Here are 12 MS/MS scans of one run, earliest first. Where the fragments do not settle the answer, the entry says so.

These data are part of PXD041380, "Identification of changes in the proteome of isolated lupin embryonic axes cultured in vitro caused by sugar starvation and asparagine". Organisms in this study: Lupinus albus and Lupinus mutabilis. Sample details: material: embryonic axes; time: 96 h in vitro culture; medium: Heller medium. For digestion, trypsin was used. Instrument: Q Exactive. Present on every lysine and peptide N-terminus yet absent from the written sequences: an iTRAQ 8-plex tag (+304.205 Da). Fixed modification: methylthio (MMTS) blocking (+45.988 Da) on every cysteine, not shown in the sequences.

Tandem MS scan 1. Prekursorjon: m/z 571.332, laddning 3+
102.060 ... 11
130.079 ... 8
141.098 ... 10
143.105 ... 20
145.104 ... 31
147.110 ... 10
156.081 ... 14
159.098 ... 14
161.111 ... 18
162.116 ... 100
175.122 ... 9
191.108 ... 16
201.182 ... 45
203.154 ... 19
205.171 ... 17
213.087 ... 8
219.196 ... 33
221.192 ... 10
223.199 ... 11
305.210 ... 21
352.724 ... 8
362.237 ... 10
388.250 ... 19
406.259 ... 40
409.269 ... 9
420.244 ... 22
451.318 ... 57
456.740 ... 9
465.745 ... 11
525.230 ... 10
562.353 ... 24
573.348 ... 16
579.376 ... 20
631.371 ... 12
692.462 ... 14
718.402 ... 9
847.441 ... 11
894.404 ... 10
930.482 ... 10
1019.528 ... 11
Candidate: TPAGSETALQK via the M+1 peak
Certainty: confident
Monoisotopic mass: 1709.9773 Da; Backbone bonds with an ion: 7 of 10; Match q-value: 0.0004
Annotated peaks: tag ion = 305.210, b1 = 406.259, y1 = 451.318, y2-NH3 = 562.353, y2 = 579.376, b4 = 631.371, y3 = 692.462, b5 = 718.402, b6 = 847.441, b7-H2O = 930.482, b8 = 1019.528

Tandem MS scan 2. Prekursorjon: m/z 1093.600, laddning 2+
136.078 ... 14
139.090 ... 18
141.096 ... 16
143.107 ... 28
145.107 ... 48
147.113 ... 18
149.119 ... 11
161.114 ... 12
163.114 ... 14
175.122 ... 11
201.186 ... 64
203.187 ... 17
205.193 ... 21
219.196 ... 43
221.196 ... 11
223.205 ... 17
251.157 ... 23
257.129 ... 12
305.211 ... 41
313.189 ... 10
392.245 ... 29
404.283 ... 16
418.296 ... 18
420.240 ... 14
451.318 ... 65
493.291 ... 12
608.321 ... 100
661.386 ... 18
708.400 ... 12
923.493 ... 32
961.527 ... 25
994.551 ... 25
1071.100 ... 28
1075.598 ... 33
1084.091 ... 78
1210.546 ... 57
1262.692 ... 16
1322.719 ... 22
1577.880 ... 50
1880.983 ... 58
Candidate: STN[Deamidated]GVVNTLATEGANK via the M+1 peak
Certainty: tentative
Annotated peaks: tag ion = 305.211, int(VVN) = 313.189, b1 = 392.245, y1 = 451.318, b2 = 493.291, b3 = 608.321, y7 = 994.551, p-H2O++ = 1084.091, b10 = 1262.692, y10 = 1322.719, y13 = 1577.880

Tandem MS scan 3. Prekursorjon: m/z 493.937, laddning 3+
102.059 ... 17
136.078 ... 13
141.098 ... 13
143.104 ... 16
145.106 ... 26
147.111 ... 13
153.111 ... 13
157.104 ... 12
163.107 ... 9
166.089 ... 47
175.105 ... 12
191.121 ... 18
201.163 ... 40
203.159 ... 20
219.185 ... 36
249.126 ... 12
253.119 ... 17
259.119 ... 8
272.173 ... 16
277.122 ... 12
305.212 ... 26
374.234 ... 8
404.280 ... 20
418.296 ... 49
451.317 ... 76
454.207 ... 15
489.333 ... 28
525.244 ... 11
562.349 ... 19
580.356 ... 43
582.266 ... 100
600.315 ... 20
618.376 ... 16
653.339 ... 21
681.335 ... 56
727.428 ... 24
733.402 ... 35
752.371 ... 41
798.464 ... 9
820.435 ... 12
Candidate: CAGVAFEK via the M+1 peak
Certainty: confident
Monoisotopic mass: 1477.7883 Da; Backbone bonds with an ion: 7 of 7; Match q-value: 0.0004
Annotated peaks: tag ion = 305.212, y1 = 451.317, b1 = 454.207, b2 = 525.244, y2-H2O = 562.349, y2 = 580.356, b3 = 582.266, a4 = 653.339, b4 = 681.335, y3 = 727.428, b5 = 752.371, y4 = 798.464

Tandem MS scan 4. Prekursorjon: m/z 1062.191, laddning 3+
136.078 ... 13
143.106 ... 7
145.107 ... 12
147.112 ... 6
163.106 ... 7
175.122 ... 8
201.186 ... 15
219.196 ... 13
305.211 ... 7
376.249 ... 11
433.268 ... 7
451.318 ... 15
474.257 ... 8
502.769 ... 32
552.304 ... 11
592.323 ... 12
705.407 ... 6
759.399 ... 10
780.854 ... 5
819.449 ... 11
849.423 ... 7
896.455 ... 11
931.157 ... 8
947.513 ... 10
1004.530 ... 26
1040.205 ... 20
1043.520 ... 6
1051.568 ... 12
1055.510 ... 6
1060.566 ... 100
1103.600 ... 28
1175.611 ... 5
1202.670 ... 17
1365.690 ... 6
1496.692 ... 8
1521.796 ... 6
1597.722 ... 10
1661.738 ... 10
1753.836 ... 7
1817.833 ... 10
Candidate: ATDLNQGVVYGVTTDETAM[Oxidation]HEELVNR via the M+2 peak
Certainty: confident
Monoisotopic mass: 3181.5504 Da; Backbone bonds with an ion: 14 of 25; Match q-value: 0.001
Annotated peaks: Y immonium = 136.078, y1 = 175.122, tag ion = 305.211, b1 = 376.249, b3 = 592.323, b4 = 705.407, y6 = 759.399, y13++ = 780.854, b5 = 819.449, y7 = 896.455, b6 = 947.513, b7 = 1004.530, p-H2O+++ = 1055.510, b8 = 1103.600, b9 = 1202.670, y13-CH4SO = 1496.692, y14 = 1661.738, y16-CH4SO = 1753.836, y16 = 1817.833

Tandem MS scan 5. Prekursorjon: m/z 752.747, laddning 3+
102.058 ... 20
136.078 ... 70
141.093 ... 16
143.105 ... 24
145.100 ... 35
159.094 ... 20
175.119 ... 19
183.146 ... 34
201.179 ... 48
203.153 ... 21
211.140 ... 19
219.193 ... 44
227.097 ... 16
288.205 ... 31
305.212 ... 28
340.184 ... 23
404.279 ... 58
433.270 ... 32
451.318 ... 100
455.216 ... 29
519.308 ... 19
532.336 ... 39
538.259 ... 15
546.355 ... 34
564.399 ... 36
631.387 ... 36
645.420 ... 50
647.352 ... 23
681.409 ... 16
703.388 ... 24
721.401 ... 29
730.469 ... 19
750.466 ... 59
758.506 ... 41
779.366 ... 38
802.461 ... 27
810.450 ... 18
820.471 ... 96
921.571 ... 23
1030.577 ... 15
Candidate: VDTTVPIEDTMGELK
Certainty: fairly confident
Monoisotopic mass: 2255.2180 Da; Backbone bonds with an ion: 7 of 14; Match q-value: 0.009
Annotated peaks: tag ion = 305.212, int(PIE) = 340.184, b1 = 404.279, y1 = 451.318, int(PIED) = 455.216, b2 = 519.308, y2 = 564.399, b4-H2O = 703.388, b4 = 721.401, y4 = 750.466, b5-H2O = 802.461, b5 = 820.471

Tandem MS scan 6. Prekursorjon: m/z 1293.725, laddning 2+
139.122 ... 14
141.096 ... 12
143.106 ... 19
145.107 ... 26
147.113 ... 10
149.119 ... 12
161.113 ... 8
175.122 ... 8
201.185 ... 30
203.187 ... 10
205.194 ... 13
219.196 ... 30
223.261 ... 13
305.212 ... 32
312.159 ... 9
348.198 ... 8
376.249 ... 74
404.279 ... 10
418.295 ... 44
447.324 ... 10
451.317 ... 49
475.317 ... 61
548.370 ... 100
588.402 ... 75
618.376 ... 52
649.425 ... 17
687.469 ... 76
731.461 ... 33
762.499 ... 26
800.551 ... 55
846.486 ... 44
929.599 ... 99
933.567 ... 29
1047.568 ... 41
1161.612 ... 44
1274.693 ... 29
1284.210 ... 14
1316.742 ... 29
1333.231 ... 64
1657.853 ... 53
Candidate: AVLVLEPEN[Deamidated]GGEPVDITPK
Certainty: fairly confident
Monoisotopic mass: 2585.4414 Da; Backbone bonds with an ion: 10 of 18
Annotated peaks: tag ion = 305.212, b1 = 376.249, a2 = 447.324, y1 = 451.317, b2 = 475.317, y2 = 548.370, b3 = 588.402, b4 = 687.469, y4 = 762.499, b5 = 800.551, b6 = 929.599, y17-H2O++ = 1047.568, y10 = 1316.742, y13 = 1657.853

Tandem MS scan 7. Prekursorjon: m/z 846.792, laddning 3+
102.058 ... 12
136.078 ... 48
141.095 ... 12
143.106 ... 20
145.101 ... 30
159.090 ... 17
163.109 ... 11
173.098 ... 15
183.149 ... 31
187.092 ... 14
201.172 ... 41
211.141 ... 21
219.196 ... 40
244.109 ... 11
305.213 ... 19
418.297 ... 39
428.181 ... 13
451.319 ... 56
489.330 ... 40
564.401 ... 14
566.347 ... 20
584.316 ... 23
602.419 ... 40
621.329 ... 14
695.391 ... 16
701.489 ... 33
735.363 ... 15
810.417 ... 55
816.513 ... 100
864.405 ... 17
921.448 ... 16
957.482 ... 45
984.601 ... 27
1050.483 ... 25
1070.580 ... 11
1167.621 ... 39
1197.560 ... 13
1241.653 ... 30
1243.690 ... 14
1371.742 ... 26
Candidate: LAIVDPASGDQPLFN[Deamidated]EDK
Certainty: confident
Monoisotopic mass: 2537.3475 Da; Backbone bonds with an ion: 14 of 17; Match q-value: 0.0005
Annotated peaks: tag ion = 305.213, b1 = 418.297, int(PASGD) = 428.181, y1 = 451.319, b2 = 489.330, y2 = 566.347, y7++ = 584.316, b3 = 602.419, y3 = 695.391, b4 = 701.489, y4 = 810.417, b5 = 816.513, y5 = 957.482, b7 = 984.601, y6 = 1070.580, y7 = 1167.621, b10 = 1243.690, b11 = 1371.742

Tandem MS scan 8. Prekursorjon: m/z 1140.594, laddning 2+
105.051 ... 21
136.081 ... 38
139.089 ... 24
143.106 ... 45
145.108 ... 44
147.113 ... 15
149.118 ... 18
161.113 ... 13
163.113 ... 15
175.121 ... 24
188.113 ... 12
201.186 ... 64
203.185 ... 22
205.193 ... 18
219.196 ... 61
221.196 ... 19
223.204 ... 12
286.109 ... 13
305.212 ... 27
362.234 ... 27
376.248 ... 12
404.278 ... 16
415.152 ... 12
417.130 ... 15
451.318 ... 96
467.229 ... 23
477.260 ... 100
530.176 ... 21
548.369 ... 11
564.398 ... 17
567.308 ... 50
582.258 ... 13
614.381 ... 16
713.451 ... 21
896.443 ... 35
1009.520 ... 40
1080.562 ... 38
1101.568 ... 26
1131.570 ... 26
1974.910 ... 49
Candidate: GN[Deamidated]GYAQIAVGTDDVYK
Certainty: confident
Monoisotopic mass: 2279.1895 Da; Backbone bonds with an ion: 9 of 15; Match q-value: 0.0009
Annotated peaks: tag ion = 305.212, b1 = 362.234, y1 = 451.318, b2 = 477.260, y2 = 614.381, y3 = 713.451, b6 = 896.443, b7 = 1009.520, b8 = 1080.562, y7 = 1101.568

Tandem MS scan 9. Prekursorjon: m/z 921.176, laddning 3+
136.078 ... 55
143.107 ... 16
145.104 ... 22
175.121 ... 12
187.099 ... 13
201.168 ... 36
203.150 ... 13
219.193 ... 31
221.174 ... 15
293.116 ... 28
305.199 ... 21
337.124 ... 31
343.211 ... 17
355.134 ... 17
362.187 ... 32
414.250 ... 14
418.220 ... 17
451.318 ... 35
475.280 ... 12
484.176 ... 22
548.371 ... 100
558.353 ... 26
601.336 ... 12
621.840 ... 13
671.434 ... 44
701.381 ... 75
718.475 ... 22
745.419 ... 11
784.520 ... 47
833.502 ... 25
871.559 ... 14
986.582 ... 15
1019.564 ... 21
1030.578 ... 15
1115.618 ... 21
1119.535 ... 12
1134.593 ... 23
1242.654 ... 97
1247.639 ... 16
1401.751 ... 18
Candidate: GPVLLSDESQALLN[Deamidated]GEN[Deamidated]GLPK
Certainty: confident
Monoisotopic mass: 2760.5007 Da; Backbone bonds with an ion: 13 of 20; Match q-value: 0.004
Annotated peaks: y1 = 451.318, y2 = 548.371, b3 = 558.353, b4 = 671.434, y4 = 718.475, b5 = 784.520, y5 = 833.502, b6 = 871.559, b7 = 986.582, y7 = 1019.564, b8 = 1115.618, y8 = 1134.593, b11 = 1401.751

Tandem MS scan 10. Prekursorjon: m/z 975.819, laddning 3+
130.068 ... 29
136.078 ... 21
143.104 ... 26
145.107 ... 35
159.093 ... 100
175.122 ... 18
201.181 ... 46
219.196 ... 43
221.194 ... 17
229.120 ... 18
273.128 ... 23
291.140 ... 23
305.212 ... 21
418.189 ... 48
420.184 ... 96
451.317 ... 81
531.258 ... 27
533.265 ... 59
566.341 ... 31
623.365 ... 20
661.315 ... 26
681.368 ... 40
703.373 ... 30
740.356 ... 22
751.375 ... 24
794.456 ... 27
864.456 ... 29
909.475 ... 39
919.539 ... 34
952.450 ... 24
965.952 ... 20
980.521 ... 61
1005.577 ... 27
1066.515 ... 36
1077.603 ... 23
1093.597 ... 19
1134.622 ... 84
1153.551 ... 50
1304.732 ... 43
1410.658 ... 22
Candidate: TTEDISDSWASMTTIADLN[Deamidated]DK via the M+2 peak
Certainty: fairly confident
Monoisotopic mass: 2922.4266 Da; Backbone bonds with an ion: 12 of 20
Annotated peaks: W immonium = 159.093, tag ion = 305.212, y1 = 451.317, y2 = 566.341, y3 = 681.368, b4 = 751.375, y4 = 794.456, b5 = 864.456, y5 = 909.475, y6 = 980.521, b7 = 1066.515, y7 = 1093.597, b8 = 1153.551, b10 = 1410.658

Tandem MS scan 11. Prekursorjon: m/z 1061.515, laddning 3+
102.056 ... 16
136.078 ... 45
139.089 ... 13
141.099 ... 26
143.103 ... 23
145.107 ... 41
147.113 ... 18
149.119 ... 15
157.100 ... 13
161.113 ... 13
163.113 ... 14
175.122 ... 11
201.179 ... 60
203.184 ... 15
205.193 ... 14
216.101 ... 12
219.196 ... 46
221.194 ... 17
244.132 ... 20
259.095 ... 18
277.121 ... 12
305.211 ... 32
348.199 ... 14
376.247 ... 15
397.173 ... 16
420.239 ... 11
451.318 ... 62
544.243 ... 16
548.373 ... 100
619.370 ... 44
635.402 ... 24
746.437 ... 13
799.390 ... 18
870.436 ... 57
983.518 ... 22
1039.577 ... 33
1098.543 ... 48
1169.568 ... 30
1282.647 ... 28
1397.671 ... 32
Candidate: SFMEAIDAIDN[Deamidated]GIN[Deamidated]QYDTDQSPK
Certainty: doubtful
Other candidates: SFMEAIDAIDN[Deamidated]GINQ[Deamidated]YDTDQSPK [doubtful]; SFMEAIDAIDN[Deamidated]GINQYDTDQSPK via the M+1 peak [doubtful]; SFMEAIDAIDN[Deamidated]GINQYDTDQ[Deamidated]SPK [doubtful]
Annotated peaks, taking the likeliest candidate: Y immonium = 136.078, tag ion = 305.211, y1 = 451.318, y2 = 548.373, y3 = 635.402, y4-NH3 = 746.437, b4 = 799.390, b5 = 870.436, b6 = 983.518, b7 = 1098.543, b8 = 1169.568, b9 = 1282.647, b10 = 1397.671

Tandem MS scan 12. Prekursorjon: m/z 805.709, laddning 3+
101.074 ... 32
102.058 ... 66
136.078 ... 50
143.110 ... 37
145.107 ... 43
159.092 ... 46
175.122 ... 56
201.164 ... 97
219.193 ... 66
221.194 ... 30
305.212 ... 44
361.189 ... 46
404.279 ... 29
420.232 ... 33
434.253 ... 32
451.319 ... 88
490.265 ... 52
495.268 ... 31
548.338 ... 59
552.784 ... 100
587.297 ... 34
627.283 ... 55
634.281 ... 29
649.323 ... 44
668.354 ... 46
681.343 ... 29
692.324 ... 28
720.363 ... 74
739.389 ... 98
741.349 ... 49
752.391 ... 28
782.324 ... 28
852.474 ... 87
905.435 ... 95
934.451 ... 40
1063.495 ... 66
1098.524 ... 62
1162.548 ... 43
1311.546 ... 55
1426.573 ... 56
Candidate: no confident match